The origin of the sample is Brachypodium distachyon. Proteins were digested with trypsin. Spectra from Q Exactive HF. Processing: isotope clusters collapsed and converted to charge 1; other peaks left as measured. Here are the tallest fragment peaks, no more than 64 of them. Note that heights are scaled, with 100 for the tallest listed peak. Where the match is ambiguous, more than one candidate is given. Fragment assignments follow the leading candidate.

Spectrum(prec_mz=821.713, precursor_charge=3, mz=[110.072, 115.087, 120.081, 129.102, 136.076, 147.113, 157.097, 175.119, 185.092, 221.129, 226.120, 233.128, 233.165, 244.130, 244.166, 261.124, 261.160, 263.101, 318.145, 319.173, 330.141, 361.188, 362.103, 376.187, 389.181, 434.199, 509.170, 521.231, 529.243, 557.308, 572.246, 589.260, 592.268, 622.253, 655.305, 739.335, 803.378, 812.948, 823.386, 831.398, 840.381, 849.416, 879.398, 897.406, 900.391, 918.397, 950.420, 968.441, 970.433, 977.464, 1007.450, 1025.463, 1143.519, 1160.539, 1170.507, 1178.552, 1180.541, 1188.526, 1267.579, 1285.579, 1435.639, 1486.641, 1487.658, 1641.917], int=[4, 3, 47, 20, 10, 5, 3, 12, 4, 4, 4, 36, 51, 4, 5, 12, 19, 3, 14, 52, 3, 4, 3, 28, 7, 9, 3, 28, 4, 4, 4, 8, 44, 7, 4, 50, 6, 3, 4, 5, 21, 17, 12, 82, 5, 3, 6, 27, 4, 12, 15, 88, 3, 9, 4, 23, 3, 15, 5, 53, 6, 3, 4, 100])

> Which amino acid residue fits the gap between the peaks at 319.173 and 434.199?
Gap: 115.026 | Match: aspartate (D) | Residue mass: 115.027

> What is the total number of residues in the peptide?
A total of 24 residues.

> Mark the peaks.
1025.463 (y11); 897.406 (y9); 1285.579 (y13); 319.173 (y3); 233.165 (a2); 739.335 (y7); 120.081 (imm. F); 592.268 (y6); 233.128 (int PY-CO); 376.187 (b3); 521.231 (y5); 968.441 (y10); 1178.552 (b11); 840.381 (y8); 261.160 (b2); 849.416 (b7); 1007.450 (y11-H2O); 1188.526 (y12); 318.145 (int PYG); 879.398 (y9-H2O); 175.119 (y1); 261.124 (int PY); 136.076 (imm. Y); 434.199 (y4); 1160.539 (b11-H2O); 389.181 (int PYGA); 622.253 (b5); 803.378 (b16-H2O²⁺); 831.398 (b7-H2O); 1267.579 (y13-H2O); 1170.507 (y12-H2O); 970.433 (y20-NH3²⁺); 185.092 (int SP); 244.130 (int DK); 1486.641 (y16); 263.101 (int FD); 362.103 (int DMD); 330.141 (int QGGS); 509.170 (int FDMD); 157.097 (int SP-CO)

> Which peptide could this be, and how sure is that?
LFDMDKVQGGSPYGAGTFASDGSR - 99%

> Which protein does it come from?
NAD(P)H dehydrogenase (quinone) (LOC100829171, I1HSC0), residues 152 to 175.